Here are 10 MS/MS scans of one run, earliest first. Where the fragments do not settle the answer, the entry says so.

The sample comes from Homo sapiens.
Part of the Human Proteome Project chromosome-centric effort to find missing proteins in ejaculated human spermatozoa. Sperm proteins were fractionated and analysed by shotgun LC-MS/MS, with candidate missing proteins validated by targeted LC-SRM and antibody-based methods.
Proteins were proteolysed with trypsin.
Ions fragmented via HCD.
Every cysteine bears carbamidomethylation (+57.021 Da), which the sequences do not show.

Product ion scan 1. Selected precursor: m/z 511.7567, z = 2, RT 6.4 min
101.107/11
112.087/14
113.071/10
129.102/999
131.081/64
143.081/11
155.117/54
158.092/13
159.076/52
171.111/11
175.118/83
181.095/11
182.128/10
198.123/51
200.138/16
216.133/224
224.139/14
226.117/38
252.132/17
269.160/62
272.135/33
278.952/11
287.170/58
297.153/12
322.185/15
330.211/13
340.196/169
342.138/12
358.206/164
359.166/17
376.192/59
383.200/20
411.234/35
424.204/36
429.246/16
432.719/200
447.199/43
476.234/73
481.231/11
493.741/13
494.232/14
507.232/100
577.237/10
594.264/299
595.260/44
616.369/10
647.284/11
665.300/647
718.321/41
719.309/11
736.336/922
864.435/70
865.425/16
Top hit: ASKAASMSNR (99%)
Ions assigned:
* 101.107 = immonium K
* 112.087 = immonium R-NH3
* 131.081 = a2
* 143.081 = int. AA
* 158.092 = y1-NH3
* 159.076 = b2
* 175.118 = y1
* 198.123 = int. SK-H2O
* 200.138 = int. KA
* 216.133 = int. SK
* 269.160 = b3-H2O
* 272.135 = y2-NH3
* 287.170 = b3
* 330.211 = a4
* 340.196 = b4-H2O
* 358.206 = b4
* 359.166 = y3-NH3
* 376.192 = y3
* 411.234 = b5-H2O
* 424.204 = y8-NH3²⁺
* 429.246 = b5
* 432.719 = y8²⁺
* 476.234 = y9²⁺
* 507.232 = y4
* 577.237 = y5-NH3
* 594.264 = y5
* 647.284 = y6-H2O
* 665.300 = y6
* 718.321 = y7-H2O
* 719.309 = y7-NH3
* 736.336 = y7
* 864.435 = y8

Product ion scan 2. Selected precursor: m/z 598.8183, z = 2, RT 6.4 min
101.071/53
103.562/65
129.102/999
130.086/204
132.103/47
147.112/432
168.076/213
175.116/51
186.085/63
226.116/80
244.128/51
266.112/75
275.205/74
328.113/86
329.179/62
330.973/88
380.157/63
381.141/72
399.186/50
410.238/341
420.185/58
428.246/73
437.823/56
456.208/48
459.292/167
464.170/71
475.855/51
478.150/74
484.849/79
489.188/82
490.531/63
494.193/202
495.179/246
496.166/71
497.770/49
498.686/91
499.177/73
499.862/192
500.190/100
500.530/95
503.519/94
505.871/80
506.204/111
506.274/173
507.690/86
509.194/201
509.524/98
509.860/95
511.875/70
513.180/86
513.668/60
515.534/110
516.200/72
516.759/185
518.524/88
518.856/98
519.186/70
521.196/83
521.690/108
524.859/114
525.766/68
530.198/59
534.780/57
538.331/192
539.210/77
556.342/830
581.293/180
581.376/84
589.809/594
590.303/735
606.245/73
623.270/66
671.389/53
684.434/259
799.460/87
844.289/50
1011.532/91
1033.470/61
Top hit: QGPDDKPPSKK (99%)
Ions assigned:
* 101.071 = a1
* 129.102 = y1-H2O
* 130.086 = y1-NH3
* 147.112 = y1
* 168.076 = b2-H2O
* 186.085 = b2
* 244.128 = int. DK
* 266.112 = b3-NH3
* 275.205 = y2
* 328.113 = int. PDD
* 380.157 = b4-H2O
* 381.141 = b4-NH3
* 410.238 = int. KPPS
* 456.208 = int. PDDK
* 459.292 = y4
* 495.179 = b5-H2O
* 496.166 = b5-NH3
* 497.770 = y9-NH3²⁺
* 506.274 = y9²⁺
* 513.180 = b5
* 516.759 = b10-H2O²⁺
* 525.766 = b10²⁺
* 534.780 = y10²⁺
* 538.331 = y5-H2O
* 556.342 = y5
* 589.809 = precursor-H2O²⁺
* 590.303 = precursor-NH3²⁺
* 623.270 = b6-H2O
* 684.434 = y6
* 799.460 = y7
* 1011.532 = y9
* 1033.470 = b10-NH3

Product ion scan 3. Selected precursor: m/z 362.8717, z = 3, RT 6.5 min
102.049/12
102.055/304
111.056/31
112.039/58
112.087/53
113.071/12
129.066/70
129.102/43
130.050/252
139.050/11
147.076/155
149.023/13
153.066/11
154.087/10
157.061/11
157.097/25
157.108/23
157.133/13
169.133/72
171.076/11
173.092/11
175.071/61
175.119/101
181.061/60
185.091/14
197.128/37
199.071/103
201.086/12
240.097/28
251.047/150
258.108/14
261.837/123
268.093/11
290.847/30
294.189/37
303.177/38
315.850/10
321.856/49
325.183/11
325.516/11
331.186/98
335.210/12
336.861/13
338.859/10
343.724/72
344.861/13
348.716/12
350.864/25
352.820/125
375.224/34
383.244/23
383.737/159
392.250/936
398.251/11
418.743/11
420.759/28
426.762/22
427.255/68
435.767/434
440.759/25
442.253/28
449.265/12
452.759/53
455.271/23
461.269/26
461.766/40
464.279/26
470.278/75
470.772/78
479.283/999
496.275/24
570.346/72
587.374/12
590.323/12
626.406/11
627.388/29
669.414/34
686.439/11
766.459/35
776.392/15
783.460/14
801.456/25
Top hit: [Acetyl]-SSSPVKRQR (99%)
Ions assigned:
* 102.055 = a1
* 112.087 = immonium R-NH3
* 130.050 = b1
* 147.076 = int. SS-CO
* 157.061 = int. SS-H2O
* 157.097 = int. SP-CO
* 157.108 = y1-H2O
* 169.133 = int. PV-CO
* 175.071 = int. SS
* 175.119 = y1
* 185.091 = int. SP
* 197.128 = int. PV
* 199.071 = b2-H2O
* 261.837 = y6³⁺
* 290.847 = y7³⁺
* 294.189 = y4²⁺
* 303.177 = y2
* 335.210 = y5-NH3²⁺
* 343.724 = y5²⁺
* 383.737 = y6-NH3²⁺
* 392.250 = y6²⁺
* 426.762 = y7-H2O²⁺
* 427.255 = y7-NH3²⁺
* 435.767 = y7²⁺
* 442.253 = y3-NH3
* 470.278 = y8-H2O²⁺
* 470.772 = y8-NH3²⁺
* 479.283 = y8²⁺
* 570.346 = y4-NH3
* 587.374 = y4
* 669.414 = y5-NH3
* 686.439 = y5

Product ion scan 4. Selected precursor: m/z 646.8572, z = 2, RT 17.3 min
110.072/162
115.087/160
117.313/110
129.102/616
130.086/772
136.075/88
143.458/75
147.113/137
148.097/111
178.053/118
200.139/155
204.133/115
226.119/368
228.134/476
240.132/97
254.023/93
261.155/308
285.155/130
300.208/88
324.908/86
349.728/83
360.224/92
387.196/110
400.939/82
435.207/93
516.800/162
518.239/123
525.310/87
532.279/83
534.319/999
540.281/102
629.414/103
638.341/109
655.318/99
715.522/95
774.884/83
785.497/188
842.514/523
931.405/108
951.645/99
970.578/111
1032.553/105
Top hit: [Gln->pyro-Glu]-QNPQGGVRIVGGK (99%)
Ions assigned:
* 129.102 = y1-H2O
* 130.086 = y1-NH3
* 147.113 = y1
* 204.133 = y2
* 226.119 = int. PQ
* 261.155 = y3
* 360.224 = y4
* 534.319 = y11²⁺
* 629.414 = y6
* 638.341 = precursor-NH3²⁺
* 785.497 = y8
* 842.514 = y9
* 970.578 = y10
* 1032.553 = b10

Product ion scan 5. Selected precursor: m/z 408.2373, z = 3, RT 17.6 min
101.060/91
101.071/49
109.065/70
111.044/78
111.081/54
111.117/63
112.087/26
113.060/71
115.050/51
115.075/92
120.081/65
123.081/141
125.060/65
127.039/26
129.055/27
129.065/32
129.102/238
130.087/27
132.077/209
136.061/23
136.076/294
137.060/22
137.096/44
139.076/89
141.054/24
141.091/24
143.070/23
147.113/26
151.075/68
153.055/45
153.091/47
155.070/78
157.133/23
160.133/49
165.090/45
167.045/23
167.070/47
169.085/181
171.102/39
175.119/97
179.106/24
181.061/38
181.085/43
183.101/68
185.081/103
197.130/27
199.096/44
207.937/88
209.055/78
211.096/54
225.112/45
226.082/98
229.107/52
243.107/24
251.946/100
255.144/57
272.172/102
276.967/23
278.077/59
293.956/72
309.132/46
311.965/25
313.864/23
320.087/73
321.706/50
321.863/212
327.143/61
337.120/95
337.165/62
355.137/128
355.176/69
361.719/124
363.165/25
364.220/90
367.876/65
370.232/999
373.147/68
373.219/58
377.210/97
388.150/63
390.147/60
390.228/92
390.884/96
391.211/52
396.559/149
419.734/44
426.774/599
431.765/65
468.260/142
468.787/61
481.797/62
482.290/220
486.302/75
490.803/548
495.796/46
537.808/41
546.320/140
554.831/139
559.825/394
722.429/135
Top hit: NQQLPRITPR (99%)
Ions assigned:
* 101.071 = immonium Q
* 112.087 = immonium R-NH3
* 175.119 = y1
* 226.082 = b2-NH3
* 243.107 = b2
* 255.144 = y2-NH3
* 272.172 = y2
* 321.706 = y5²⁺
* 361.719 = y6-NH3²⁺
* 370.232 = y6²⁺
* 373.219 = y3
* 426.774 = y7²⁺
* 481.797 = y8-H2O²⁺
* 482.290 = y8-NH3²⁺
* 486.302 = y4
* 490.803 = y8²⁺
* 546.320 = y9-NH3²⁺
* 554.831 = y9²⁺
* 722.429 = y6-NH3

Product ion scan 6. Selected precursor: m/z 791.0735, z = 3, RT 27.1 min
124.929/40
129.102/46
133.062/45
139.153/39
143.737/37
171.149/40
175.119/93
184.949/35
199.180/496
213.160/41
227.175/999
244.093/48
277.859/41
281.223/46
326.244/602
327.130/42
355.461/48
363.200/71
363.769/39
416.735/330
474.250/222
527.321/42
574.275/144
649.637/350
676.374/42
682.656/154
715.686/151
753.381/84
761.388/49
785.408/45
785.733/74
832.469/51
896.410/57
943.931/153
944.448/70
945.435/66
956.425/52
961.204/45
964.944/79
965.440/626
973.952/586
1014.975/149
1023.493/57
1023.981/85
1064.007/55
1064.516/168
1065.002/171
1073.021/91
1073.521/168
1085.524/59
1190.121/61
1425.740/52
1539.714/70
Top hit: LLVVPENENRMEDRLAETSR (90%)
Ions assigned:
* 175.119 = y1
* 199.180 = a2
* 213.160 = int. LV
* 227.175 = b2
* 244.093 = int. EN
* 326.244 = b3
* 363.200 = y3
* 416.735 = y7²⁺
* 474.250 = y8²⁺
* 682.656 = y17³⁺
* 715.686 = y18³⁺
* 753.381 = y19³⁺
* 832.469 = y7
* 964.944 = y16-H2O²⁺
* 965.440 = y16-NH3²⁺
* 973.952 = y16²⁺
* 1014.975 = y17-NH3²⁺
* 1023.493 = y17²⁺
* 1064.007 = y18-H2O²⁺
* 1064.516 = y18-NH3²⁺
* 1073.021 = y18²⁺
* 1073.521 = y18²⁺ iso1

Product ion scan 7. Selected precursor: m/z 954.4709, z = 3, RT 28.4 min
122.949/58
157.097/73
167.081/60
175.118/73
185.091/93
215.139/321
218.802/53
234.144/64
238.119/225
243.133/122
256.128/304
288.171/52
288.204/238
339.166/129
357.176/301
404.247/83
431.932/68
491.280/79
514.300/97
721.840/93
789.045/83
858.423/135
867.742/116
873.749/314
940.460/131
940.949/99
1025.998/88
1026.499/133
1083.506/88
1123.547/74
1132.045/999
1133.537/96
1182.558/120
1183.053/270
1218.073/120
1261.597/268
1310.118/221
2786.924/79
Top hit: ELPSATPNTAGSSSTRFIAN[Deamidated]SQEPEIR (85%)
Ions assigned:
* 157.097 = int. PS-CO
* 167.081 = int. PS-H2O
* 175.118 = y1
* 185.091 = int. PS
* 215.139 = a2
* 238.119 = int. PSA-H2O
* 243.133 = b2
* 256.128 = int. PSA
* 288.204 = y2
* 357.176 = int. PSAT
* 514.300 = y4
* 858.423 = y7
* 873.749 = y25³⁺
* 940.460 = y17²⁺
* 1026.499 = y19²⁺
* 1083.506 = y20²⁺
* 1123.547 = y21-NH3²⁺
* 1132.045 = y21²⁺
* 1182.558 = y22²⁺
* 1183.053 = y22²⁺ iso1
* 1218.073 = y23²⁺
* 1261.597 = y24²⁺
* 1310.118 = y25²⁺

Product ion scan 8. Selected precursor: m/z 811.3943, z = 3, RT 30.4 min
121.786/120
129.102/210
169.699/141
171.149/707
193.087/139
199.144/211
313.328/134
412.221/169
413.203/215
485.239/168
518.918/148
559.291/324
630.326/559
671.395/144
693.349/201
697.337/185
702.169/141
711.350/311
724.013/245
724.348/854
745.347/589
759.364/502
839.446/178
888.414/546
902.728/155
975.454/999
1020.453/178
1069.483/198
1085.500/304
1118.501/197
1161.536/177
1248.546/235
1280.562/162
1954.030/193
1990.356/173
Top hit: VVPPASNM[Oxidation]LKMSWSEEAAQNAR (45%); else VVPPASNMLKM[Oxidation]SWSEEAAQNAR (45%)
The doubt is over which residue is modified.
Ions assigned under the best match:
* 171.149 = a2
* 199.144 = b2
* 559.291 = y5
* 630.326 = y6
* 745.347 = y13-H2O²⁺
* 759.364 = y7
* 888.414 = y8
* 975.454 = y9
* 1020.453 = y18²⁺
* 1085.500 = b20-NH3²⁺
* 1161.536 = y10
* 1248.546 = y11

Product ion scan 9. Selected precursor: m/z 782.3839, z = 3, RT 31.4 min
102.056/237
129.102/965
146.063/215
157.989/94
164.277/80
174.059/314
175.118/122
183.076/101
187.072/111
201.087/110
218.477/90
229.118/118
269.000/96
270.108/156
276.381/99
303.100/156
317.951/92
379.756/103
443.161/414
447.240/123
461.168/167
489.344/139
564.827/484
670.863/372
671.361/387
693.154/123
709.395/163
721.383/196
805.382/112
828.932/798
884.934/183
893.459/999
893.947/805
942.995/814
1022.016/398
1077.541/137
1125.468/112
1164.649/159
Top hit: [Acetyl]-MEGTVESQTPDLRDVEGKVGR (90%)
Ions assigned:
* 102.056 = immonium E
* 146.063 = a1
* 174.059 = b1
* 175.118 = y1
* 187.072 = int. EG
* 229.118 = int. VE
* 303.100 = b2
* 443.161 = b4-H2O
* 461.168 = b4
* 564.827 = y10²⁺
* 670.863 = y12²⁺
* 671.361 = y12²⁺ iso1
* 721.383 = y13²⁺
* 828.932 = y15²⁺
* 884.934 = y16-NH3²⁺
* 893.459 = y16²⁺
* 942.995 = y17²⁺
* 1022.016 = y19²⁺
* 1077.541 = y20-H2O²⁺

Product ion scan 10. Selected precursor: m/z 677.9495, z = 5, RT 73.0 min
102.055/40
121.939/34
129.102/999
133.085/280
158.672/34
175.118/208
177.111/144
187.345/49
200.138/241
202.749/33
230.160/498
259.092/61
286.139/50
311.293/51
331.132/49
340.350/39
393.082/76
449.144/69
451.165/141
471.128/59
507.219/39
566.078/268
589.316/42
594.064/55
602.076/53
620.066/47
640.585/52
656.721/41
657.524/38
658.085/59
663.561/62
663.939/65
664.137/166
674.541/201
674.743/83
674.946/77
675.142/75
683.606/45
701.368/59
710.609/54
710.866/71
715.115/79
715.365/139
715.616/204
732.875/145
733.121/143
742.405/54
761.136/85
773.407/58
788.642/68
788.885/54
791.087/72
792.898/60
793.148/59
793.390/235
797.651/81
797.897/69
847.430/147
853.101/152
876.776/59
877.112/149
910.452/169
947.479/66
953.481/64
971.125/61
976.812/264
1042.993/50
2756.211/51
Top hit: AKEEAGATAADEGRGQAVKEDTTPRSGKDKRR (90%)
Ions assigned:
* 102.055 = immonium E
* 175.118 = y1
* 200.138 = b2
* 230.160 = y3²⁺
* 674.541 = precursor-NH3⁵⁺
* 674.743 = precursor-NH3⁵⁺ iso1
* 674.946 = precursor-NH3⁵⁺ iso2
* 675.142 = precursor-NH3⁵⁺ iso3
* 773.407 = y13²⁺
* 791.087 = y21³⁺
* 853.101 = y23³⁺
* 1042.993 = b21²⁺